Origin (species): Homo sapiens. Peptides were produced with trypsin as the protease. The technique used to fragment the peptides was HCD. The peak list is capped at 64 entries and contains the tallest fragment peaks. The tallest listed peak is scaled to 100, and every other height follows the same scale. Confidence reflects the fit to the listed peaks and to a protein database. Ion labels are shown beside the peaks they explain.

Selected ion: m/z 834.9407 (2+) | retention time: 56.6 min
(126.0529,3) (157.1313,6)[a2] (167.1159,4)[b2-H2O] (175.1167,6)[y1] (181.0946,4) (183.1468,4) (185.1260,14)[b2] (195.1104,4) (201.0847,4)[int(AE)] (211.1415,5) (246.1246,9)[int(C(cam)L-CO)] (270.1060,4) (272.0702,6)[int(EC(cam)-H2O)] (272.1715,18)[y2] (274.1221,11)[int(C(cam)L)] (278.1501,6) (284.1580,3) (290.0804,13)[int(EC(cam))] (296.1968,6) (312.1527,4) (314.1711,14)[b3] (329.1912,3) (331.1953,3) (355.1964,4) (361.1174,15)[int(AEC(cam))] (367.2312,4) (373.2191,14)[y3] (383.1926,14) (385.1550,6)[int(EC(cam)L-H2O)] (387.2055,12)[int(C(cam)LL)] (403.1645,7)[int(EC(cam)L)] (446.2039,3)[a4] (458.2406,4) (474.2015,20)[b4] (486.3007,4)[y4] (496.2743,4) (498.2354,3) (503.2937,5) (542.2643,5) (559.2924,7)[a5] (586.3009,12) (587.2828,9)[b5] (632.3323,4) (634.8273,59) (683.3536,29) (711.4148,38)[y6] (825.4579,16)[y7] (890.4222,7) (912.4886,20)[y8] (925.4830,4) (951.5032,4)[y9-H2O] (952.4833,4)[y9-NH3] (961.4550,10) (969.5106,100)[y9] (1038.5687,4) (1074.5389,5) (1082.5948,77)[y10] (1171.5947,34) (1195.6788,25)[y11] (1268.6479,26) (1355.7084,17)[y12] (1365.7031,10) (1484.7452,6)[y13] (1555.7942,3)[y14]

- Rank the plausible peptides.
  - IAEC(cam)LLGSNPQLTPR: 0.99

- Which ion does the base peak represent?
  You are looking at y9 at m/z 969.5106, which corresponds to the last 9 residues (GSNPQLTPR), charge 1+.

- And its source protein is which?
  Potassium voltage-gated channel subfamily V member 2 (KCNV2, Q8TDN2), residues 528 to 542.

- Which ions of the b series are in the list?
  b2, b3, b4 and b5.